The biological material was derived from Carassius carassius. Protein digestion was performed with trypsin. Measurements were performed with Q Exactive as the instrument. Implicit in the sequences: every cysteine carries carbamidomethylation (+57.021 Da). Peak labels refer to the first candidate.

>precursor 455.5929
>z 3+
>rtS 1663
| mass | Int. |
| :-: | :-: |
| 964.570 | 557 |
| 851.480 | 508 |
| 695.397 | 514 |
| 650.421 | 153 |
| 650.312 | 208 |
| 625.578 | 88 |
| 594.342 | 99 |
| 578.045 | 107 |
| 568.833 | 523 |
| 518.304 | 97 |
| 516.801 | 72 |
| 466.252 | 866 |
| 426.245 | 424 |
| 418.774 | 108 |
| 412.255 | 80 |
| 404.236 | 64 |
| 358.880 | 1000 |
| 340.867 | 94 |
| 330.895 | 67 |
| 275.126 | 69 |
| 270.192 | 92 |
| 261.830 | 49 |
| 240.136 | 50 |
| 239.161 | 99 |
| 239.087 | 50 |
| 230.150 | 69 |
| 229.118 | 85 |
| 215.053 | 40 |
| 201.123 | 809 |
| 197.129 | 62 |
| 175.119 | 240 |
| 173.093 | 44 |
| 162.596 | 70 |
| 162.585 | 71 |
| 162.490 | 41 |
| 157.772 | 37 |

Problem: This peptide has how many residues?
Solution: Peptide length = 13 residues.

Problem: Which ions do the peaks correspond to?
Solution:
* 175.119 = y1 +R
* 466.252 = y4 +PGH
* 594.342 = y5 +K
* 695.397 = y6 +T
* 851.480 = y8 +GV
* 426.245 = y8++
* 964.570 = y9 +I
* 518.304 = y10++ +A
* 568.833 = y11++ +T
* 229.118 = b2 +DL
* 201.123 = a2
* 173.093 = internal TA
* 230.150 = internal TK

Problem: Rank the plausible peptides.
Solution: DLTAIGVTKPGHR - 0.99

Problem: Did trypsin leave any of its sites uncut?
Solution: The peptide contains none.

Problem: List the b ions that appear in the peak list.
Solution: b2.

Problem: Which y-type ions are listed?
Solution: y1, y4, y5, y6, y8, y9, y10 and y11.

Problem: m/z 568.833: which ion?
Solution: Peak m/z 568.833 -> y11++: the last 11 residues (TAIGVTKPGHR), charge 2+.